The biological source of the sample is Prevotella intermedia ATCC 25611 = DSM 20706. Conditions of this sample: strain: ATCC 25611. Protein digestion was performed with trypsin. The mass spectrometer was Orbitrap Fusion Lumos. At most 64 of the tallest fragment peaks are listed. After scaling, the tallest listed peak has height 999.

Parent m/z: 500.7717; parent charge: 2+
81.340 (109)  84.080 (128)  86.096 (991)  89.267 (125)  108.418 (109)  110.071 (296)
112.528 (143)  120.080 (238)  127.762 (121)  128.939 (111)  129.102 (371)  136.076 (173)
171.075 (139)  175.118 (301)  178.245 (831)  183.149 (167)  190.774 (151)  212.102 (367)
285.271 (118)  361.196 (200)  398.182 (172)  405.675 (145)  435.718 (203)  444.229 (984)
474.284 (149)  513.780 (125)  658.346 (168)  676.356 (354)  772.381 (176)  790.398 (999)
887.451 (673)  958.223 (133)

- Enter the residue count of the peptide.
  Length: 7 residues.

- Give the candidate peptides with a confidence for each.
    IPNW[Oxidation]IWR, 90%

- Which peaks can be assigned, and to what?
  86.096	immonium L/I
175.118	y(1)
183.149	a(2)
212.102	int PN
361.196	y(2)
435.718	y(6)-NH3++
444.229	y(6)++
474.284	y(3)
658.346	y(4)-H2O
676.356	y(4)
790.398	y(5)
887.451	y(6)